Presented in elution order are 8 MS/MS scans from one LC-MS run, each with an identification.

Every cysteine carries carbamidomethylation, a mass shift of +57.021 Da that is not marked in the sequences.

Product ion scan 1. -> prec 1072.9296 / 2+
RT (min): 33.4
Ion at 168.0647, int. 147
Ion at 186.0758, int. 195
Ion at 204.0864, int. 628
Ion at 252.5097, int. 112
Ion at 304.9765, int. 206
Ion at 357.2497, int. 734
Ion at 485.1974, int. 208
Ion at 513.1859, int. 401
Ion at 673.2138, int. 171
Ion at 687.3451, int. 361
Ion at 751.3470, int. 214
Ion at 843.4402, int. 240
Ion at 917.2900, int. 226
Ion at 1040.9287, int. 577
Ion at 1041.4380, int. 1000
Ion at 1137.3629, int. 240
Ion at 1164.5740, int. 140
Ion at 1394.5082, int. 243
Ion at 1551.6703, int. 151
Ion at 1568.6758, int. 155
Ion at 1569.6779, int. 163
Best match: GGTCHCDEGYTGVSCM(ox)PLK
Confidence in the match: strong
Assigned peaks: 357.25 (y3) | 513.19 (b5) | 673.21 (b6) | 687.35 (y6-64) | 751.35 (y6) | 843.44 (y8-64) | 917.29 (b8) | 1040.93 (parent-64^2) | 1041.44 (parent-64^2 13C) | 1137.36 (b10) | 1164.57 (y11-64) | 1394.51 (b13) | 1568.68 (y14-64) | 1569.68 (y14-64 13C)

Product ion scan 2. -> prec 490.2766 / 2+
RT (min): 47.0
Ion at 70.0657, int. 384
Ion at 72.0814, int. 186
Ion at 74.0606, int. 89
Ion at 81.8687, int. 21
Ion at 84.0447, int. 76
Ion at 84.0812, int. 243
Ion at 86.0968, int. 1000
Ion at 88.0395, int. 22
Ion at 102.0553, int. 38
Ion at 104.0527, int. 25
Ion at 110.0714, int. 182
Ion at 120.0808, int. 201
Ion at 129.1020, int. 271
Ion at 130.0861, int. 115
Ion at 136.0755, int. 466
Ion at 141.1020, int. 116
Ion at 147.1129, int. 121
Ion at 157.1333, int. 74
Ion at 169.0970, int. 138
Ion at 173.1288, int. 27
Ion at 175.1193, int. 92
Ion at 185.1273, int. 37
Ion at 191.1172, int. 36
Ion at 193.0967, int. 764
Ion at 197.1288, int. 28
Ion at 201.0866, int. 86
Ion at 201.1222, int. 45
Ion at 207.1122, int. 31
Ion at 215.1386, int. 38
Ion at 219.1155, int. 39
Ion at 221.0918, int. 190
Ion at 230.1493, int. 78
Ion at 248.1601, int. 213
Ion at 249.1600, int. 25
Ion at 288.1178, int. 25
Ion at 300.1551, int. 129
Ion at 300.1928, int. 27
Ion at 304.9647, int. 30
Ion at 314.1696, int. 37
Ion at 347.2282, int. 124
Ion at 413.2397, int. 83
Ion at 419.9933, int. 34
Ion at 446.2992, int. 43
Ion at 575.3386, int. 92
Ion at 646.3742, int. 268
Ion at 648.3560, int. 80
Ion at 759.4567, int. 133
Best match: GYLAEVVTK
Confidence in the match: very strong
Assigned peaks: 72.08 (imm(V)) | 74.06 (imm(T)) | 84.04 (imm(E-18)) | 84.08 (imm(K-17)) | 86.10 (imm(L/I)) | 102.06 (imm(E)) | 129.10 (y1-18) | 130.09 (y1-17) | 136.08 (imm(Y)) | 147.11 (y1) | 157.13 (internal LA-28) | 173.13 (internal VT-28) | 185.13 (internal LA) | 193.10 (a2) | 201.09 (internal AE) | 201.12 (internal VT) | 215.14 (y4-17^2) | 221.09 (b2) | 230.15 (y2-18) | 248.16 (y2) | 300.16 (internal AEV) | 300.19 (internal VVT) | 314.17 (internal LAE) | 347.23 (y3) | 413.24 (internal LAEV) | 446.30 (y4) | 575.34 (y5) | 646.37 (y6) | 759.46 (y7)

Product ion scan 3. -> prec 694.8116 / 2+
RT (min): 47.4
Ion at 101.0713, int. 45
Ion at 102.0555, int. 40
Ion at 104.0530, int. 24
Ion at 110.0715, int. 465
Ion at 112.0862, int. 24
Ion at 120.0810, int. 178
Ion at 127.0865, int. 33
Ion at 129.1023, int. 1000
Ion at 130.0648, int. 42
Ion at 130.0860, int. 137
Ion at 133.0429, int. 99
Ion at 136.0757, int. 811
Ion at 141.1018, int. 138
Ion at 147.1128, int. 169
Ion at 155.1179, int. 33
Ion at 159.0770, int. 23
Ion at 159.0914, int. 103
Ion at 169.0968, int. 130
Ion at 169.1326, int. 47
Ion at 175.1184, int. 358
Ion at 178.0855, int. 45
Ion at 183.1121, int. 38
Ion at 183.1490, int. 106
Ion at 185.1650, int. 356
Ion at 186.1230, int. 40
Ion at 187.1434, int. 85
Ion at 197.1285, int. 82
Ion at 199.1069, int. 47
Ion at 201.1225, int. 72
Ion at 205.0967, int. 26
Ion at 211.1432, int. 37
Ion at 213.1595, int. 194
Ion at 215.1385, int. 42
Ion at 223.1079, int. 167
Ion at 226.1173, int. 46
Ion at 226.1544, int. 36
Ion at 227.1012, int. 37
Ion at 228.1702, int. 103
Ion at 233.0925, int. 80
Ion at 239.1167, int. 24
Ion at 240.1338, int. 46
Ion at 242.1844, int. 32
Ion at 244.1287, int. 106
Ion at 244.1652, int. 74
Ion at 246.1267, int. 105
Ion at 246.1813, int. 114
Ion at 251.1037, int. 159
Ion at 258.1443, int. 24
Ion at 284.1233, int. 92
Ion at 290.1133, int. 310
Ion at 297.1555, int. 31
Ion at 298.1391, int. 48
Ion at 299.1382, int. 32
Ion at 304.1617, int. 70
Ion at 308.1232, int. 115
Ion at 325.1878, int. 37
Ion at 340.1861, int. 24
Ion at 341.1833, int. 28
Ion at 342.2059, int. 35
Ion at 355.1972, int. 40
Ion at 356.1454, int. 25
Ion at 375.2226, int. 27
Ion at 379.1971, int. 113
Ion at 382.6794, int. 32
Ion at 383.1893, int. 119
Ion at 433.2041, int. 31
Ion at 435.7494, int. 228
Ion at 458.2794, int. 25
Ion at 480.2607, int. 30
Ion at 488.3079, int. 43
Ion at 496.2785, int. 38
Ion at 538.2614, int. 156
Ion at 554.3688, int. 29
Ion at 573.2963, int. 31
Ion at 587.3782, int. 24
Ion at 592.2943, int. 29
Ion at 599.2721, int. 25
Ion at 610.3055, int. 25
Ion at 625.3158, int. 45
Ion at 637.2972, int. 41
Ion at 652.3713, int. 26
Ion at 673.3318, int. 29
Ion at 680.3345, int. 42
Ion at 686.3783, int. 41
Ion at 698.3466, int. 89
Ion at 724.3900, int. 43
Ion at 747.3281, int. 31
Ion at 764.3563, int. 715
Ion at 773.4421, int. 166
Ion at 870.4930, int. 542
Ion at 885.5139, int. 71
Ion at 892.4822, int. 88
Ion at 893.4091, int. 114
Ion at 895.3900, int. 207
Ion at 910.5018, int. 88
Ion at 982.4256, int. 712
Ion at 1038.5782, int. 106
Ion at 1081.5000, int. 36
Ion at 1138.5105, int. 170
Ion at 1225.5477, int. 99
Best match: YSGVSMPEAYER
Confidence in the match: very strong
Assigned peaks: 102.06 (imm(E)) | 104.05 (imm(M)) | 112.09 (imm(R-17)) | 136.08 (imm(Y)) | 175.12 (y1) | 223.11 (a2) | 226.12 (internal SGV-18) | 233.09 (b2-18) | 244.13 (internal SGV) | 251.10 (b2) | 290.11 (b3-18) | 298.14 (internal PEA) | 304.16 (y2) | 308.12 (b3) | 382.68 (y6^2) | 538.26 (y4) | 747.33 (y6-17) | 764.36 (y6) | 895.39 (y7) | 982.43 (y8) | 1081.50 (y9) | 1138.51 (y10) | 1225.55 (y11)

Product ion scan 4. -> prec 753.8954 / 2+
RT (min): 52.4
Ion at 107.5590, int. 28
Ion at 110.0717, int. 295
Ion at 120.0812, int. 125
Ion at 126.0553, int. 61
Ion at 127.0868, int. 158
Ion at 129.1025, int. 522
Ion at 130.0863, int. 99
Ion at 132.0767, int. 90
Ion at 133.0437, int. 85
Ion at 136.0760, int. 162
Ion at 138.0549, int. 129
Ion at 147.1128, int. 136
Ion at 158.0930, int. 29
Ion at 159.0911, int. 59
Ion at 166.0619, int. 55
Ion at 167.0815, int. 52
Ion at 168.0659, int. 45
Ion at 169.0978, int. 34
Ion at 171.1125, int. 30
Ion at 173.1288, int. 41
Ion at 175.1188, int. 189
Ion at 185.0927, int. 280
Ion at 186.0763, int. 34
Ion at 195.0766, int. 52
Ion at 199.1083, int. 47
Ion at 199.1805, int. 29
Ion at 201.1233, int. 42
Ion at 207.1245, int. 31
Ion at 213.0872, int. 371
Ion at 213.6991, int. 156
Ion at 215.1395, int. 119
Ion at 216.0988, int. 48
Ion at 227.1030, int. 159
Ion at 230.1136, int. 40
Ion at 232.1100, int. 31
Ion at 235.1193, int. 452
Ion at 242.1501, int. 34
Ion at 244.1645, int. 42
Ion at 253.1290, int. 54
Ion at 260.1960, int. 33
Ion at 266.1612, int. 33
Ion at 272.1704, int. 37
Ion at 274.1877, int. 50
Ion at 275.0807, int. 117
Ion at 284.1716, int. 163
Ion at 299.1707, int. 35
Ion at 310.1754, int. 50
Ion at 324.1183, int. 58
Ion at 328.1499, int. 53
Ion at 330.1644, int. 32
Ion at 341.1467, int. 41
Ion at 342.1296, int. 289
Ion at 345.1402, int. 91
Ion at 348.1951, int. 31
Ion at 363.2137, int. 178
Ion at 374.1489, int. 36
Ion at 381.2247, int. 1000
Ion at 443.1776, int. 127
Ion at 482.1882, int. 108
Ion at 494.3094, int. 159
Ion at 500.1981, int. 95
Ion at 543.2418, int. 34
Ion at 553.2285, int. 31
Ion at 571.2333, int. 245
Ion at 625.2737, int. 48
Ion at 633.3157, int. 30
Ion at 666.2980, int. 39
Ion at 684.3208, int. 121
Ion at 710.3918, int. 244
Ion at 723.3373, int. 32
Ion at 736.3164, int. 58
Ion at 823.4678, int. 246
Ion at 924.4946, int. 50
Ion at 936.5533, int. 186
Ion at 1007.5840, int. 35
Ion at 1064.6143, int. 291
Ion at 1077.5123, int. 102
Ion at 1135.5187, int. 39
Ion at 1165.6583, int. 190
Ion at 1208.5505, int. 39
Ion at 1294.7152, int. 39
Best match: DPETGAIITDIPHK
Confidence in the match: very strong
Assigned peaks: 110.07 (imm(H)) | 129.10 (y1-18) | 130.09 (y1-17) | 147.11 (y1) | 185.09 (a2) | 195.08 (b2-18) | 199.11 (internal PE-28) | 207.12 (internal PH-28) | 213.09 (b2) | 215.14 (internal IT) | 227.10 (internal PE) | 230.11 (internal TGA) | 235.12 (internal PH) | 242.15 (internal GAI) | 266.16 (y2-18) | 284.17 (y2) | 324.12 (b3-18) | 328.15 (internal PET) | 330.16 (internal ITD) | 342.13 (b3) | 363.21 (y3-18) | 381.22 (y3) | 443.18 (b4) | 482.19 (b5-18) | 494.31 (y4) | 500.20 (b5) | 543.24 (a6) | 553.23 (b6-18) | 571.23 (b6) | 684.32 (b7) | 823.47 (y7) | 936.55 (y8) | 1007.58 (y9) | 1064.61 (y10) | 1165.66 (y11)

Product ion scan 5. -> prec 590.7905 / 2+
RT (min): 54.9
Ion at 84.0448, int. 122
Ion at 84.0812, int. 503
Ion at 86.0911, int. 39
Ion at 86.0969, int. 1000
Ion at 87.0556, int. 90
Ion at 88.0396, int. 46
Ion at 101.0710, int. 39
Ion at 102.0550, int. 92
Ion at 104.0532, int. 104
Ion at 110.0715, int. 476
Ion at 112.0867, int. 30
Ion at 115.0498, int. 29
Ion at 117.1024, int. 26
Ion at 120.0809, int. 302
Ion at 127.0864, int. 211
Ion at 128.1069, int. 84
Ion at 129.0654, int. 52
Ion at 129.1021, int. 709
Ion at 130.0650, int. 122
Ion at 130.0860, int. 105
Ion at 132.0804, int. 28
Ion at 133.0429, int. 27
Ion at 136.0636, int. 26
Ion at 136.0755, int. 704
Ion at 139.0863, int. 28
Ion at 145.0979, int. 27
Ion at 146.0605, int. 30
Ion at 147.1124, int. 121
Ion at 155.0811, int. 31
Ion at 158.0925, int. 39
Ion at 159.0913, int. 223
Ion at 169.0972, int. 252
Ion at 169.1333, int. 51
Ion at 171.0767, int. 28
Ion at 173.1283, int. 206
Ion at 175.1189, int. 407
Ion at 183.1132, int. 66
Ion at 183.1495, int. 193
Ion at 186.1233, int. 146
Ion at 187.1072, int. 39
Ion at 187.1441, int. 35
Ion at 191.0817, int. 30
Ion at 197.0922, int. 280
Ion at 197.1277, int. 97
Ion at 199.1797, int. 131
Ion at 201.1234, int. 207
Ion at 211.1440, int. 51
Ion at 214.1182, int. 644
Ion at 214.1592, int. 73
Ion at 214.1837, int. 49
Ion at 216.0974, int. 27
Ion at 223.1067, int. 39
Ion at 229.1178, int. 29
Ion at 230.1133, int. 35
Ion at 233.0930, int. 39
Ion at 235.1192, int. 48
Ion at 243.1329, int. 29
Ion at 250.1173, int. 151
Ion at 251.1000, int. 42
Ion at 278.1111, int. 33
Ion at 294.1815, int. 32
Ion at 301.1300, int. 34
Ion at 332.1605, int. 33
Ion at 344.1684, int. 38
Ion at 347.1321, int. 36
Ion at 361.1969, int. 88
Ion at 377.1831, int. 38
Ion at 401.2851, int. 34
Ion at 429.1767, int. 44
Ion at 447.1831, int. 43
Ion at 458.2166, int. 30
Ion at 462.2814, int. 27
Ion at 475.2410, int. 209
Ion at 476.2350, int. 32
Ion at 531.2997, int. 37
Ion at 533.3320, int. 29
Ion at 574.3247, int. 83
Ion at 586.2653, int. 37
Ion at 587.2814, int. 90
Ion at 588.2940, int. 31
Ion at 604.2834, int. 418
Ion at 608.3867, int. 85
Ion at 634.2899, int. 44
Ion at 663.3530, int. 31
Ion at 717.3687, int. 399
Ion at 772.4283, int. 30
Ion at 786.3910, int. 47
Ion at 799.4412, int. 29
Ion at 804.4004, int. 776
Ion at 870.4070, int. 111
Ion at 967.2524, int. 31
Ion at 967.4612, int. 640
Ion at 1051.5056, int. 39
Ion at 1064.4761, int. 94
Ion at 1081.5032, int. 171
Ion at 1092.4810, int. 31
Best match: VNYSLENWR
Confidence in the match: very strong
Assigned peaks: 84.04 (imm(E-18)) | 86.10 (imm(L/I)) | 87.06 (imm(N)) | 102.06 (imm(E)) | 112.09 (imm(R-17)) | 136.08 (imm(Y)) | 158.09 (y1-17) | 159.09 (imm(W)) | 173.13 (internal SL-28) | 175.12 (y1) | 183.11 (internal SL-18) | 186.12 (a2) | 197.09 (b2-17) | 201.12 (internal SL) | 214.12 (b2) | 223.11 (internal YS-28) | 233.09 (internal YS-18) | 243.13 (internal LE) | 250.12 (internal NY-28) | 251.10 (internal YS) | 278.11 (internal NY) | 301.13 (internal NW) | 344.17 (y2-17) | 361.20 (y2) | 377.18 (b3) | 447.18 (b4-17) | 458.22 (y3-17) | 475.24 (y3) | 604.28 (y4) | 717.37 (y5) | 786.39 (y6-18) | 804.40 (y6) | 967.46 (y7) | 1064.48 (y8-17) | 1081.50 (y8)

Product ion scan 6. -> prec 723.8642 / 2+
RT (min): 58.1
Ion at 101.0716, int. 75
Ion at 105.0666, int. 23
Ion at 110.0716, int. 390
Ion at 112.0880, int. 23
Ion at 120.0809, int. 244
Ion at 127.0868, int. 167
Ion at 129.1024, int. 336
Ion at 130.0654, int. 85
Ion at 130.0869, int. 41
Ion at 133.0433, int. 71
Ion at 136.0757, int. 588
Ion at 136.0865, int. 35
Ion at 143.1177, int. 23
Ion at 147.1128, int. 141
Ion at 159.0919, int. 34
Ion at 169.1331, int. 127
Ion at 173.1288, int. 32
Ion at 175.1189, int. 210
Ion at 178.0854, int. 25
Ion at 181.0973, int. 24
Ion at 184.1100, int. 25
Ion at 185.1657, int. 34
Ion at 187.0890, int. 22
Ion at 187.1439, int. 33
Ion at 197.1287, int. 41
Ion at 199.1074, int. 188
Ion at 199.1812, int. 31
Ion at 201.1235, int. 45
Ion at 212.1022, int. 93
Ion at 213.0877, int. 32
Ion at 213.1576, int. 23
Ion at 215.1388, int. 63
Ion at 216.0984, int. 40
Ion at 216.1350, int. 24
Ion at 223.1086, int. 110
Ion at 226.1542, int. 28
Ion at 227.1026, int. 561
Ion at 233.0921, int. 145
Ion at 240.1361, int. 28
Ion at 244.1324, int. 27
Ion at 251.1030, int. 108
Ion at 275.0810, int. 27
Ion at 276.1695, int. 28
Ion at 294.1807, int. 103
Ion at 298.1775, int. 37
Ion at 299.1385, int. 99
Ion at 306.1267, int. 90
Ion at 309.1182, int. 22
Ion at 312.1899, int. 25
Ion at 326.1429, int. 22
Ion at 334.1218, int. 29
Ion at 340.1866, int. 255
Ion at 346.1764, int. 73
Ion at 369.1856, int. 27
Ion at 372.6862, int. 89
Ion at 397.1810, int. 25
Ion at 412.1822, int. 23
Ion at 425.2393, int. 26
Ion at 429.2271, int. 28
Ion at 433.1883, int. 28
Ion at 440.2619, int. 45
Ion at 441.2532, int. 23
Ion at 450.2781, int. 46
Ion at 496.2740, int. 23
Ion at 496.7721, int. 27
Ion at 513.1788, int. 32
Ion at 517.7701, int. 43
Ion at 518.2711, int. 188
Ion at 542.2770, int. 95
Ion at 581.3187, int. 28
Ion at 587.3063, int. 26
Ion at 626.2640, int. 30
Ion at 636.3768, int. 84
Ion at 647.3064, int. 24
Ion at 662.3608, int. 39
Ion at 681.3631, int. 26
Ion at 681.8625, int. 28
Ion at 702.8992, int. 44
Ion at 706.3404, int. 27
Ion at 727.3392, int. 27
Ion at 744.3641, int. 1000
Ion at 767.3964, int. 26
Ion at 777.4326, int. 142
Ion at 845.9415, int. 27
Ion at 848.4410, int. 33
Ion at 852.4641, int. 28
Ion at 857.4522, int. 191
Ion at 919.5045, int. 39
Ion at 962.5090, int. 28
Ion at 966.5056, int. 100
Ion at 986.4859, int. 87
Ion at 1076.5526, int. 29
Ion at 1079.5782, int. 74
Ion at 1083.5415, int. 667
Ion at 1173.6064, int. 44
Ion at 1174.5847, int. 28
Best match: YSLPELPEGQGTR
Confidence in the match: very strong
Assigned peaks: 101.07 (imm(Q)) | 112.09 (imm(R-17)) | 136.08 (imm(Y)) | 173.13 (internal SL-28) | 175.12 (y1) | 199.11 (internal PE-28) | 201.12 (internal SL) | 223.11 (a2) | 227.10 (internal PE) | 233.09 (b2-18) | 251.10 (b2) | 276.17 (y2) | 298.18 (internal SLP) | 340.19 (internal LPE) | 346.18 (b3-18) | 372.69 (y7^2) | 412.18 (internal PEGQ) | 429.23 (y8^2) | 518.27 (y5) | 542.28 (y10^2) | 647.31 (y6) | 727.34 (y7-17) | 744.36 (y7) | 857.45 (y8) | 986.49 (b9) | 1083.54 (y10)

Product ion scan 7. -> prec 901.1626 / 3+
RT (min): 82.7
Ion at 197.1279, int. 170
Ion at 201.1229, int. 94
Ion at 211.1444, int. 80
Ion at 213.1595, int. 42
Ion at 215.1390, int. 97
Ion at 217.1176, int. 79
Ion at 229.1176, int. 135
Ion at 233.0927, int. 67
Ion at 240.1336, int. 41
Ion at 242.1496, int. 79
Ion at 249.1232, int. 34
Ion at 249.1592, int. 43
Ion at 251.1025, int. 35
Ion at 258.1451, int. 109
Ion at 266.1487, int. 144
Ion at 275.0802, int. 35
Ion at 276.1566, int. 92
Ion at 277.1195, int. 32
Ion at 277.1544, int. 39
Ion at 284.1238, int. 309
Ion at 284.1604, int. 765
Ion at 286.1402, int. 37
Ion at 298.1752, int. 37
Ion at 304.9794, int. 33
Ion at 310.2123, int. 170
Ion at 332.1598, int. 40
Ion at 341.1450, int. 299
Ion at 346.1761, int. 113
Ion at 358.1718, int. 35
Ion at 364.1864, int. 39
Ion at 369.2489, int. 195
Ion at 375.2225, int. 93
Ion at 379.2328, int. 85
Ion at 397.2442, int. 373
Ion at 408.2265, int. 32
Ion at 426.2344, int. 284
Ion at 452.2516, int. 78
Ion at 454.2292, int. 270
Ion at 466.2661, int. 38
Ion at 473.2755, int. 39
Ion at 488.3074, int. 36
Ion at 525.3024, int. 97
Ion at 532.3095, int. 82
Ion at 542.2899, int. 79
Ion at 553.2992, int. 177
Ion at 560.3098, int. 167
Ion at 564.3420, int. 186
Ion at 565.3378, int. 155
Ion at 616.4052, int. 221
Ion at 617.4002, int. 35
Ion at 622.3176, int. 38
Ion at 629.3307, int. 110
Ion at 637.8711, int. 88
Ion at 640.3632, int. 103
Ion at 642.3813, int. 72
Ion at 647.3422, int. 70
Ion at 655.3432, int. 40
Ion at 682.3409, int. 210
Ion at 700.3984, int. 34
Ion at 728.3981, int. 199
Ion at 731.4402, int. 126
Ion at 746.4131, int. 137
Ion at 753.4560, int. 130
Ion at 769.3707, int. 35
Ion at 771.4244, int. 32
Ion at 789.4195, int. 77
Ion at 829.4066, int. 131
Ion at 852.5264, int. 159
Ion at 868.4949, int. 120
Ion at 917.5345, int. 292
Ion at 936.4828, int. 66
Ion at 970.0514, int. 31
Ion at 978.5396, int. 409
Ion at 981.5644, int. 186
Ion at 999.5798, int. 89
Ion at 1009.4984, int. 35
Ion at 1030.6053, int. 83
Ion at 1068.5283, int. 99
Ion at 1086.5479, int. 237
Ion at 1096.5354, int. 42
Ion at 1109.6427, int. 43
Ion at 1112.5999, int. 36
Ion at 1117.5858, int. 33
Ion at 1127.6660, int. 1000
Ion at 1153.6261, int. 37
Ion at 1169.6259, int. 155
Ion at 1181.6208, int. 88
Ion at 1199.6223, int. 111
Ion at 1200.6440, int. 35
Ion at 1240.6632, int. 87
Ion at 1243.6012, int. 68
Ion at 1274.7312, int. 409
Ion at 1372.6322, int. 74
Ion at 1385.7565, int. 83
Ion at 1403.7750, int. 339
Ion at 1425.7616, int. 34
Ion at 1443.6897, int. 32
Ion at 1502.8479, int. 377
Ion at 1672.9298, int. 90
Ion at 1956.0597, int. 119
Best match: SPVLYSVPADGIVEFPISVDKLVEK
Confidence in the match: very strong
Assigned peaks: 197.13 (internal PV) | 201.12 (internal IS) | 211.14 (internal PI) | 213.16 (internal VL) | 229.12 (internal VE) | 233.09 (internal YS-18) | 249.12 (internal EF-28) | 249.16 (internal LY-28) | 251.10 (internal YS) | 258.15 (y2-18) | 266.15 (b3-18) | 276.16 (y2) | 277.12 (internal EF) | 277.15 (internal LY) | 284.12 (internal PAD) | 284.16 (b3) | 286.14 (internal DGI) | 298.18 (internal PIS) | 310.21 (internal PVL) | 341.15 (internal PADG) | 346.18 (internal LYS-18) | 364.19 (internal LYS) | 369.25 (a4) | 375.22 (y3) | 379.23 (b4-18) | 397.24 (b4) | 454.23 (internal PADGI) | 473.28 (internal PVLY) | 488.31 (y4) | 532.31 (a5) | 542.29 (b5-18) | 553.30 (internal PADGIV) | 560.31 (b5) | 564.34 (y10^2) | 616.41 (y5) | 629.33 (b6-18) | 637.87 (y11^2) | 640.36 (internal PISVDK) | 647.34 (b6) | 728.40 (b7-18) | 731.44 (y6) | 746.41 (b7) | 917.53 (y8) | 978.54 (y18^2) | 1030.61 (y9) | 1068.53 (b11-18) | 1086.55 (b11) | 1109.64 (y10-18) | 1127.67 (y10) | 1181.62 (b12-18) | 1199.62 (b12) | 1200.64 (y22-18^2) | 1274.73 (y11) | 1385.76 (y12-18) | 1403.78 (y12) | 1502.85 (y13) | 1672.93 (y15) | 1956.06 (y18)

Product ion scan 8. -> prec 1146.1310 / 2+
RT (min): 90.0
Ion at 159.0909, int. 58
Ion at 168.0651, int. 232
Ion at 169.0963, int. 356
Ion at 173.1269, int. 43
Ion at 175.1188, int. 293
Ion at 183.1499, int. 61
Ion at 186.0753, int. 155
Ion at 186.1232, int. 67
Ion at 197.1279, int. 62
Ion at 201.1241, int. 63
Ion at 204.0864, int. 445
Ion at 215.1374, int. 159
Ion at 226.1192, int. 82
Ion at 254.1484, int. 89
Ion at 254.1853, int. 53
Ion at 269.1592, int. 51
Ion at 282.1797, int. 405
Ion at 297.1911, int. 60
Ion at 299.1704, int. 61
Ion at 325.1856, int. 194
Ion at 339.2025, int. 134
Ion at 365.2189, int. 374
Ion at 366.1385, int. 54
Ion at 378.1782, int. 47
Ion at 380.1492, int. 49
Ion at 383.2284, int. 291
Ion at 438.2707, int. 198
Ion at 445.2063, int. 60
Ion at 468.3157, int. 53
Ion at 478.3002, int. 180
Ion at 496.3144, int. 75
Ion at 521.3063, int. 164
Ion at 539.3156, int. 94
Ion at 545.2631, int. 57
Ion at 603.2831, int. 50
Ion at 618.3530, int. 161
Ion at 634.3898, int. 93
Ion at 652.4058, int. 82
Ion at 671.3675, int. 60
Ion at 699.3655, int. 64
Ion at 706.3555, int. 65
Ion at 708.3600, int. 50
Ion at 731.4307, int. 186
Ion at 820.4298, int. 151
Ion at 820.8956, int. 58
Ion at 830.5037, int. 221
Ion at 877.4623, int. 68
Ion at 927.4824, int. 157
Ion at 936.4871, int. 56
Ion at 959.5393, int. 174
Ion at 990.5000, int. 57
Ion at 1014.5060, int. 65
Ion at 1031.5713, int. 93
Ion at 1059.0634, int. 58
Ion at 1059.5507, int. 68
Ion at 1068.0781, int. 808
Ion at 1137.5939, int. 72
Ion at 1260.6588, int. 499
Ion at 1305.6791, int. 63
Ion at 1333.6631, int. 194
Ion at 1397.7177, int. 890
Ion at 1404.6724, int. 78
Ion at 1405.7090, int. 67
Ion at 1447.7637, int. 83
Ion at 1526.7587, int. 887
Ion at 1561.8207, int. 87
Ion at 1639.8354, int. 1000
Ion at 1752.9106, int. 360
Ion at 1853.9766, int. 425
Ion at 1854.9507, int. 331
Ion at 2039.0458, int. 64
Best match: GVPALTIIEHDWEVITSGVVR
Confidence in the match: strong
Assigned peaks: 159.09 (imm(W)) | 169.10 (internal PA) | 175.12 (y1) | 197.13 (internal VP) | 215.14 (internal LT) | 254.15 (b3) | 282.18 (internal PAL) | 297.19 (a4) | 325.19 (b4) | 383.23 (internal PALT) | 438.27 (b5) | 496.31 (internal PALTI) | 521.31 (b6-18) | 539.32 (b6) | 618.35 (y6) | 634.39 (b7-18) | 652.41 (b7) | 699.37 (y12^2) | 731.43 (y7) | 820.43 (y14^2) | 830.50 (y8) | 927.48 (y16^2) | 959.54 (y9) | 1031.57 (b10) | 1059.06 (b20^2) | 1059.55 (y19-17^2) | 1068.08 (y19^2) | 1137.59 (parent-17^2) | 1260.66 (y11) | 1397.72 (y12) | 1526.76 (y13) | 1639.84 (y14) | 1752.91 (y15) | 1853.98 (y16)

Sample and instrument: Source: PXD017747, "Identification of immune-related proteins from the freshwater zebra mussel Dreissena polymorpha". The sample was taken from Dreissena polymorpha. The peptides result from digestion with trypsin. The peptides were measured on Q Exactive HF.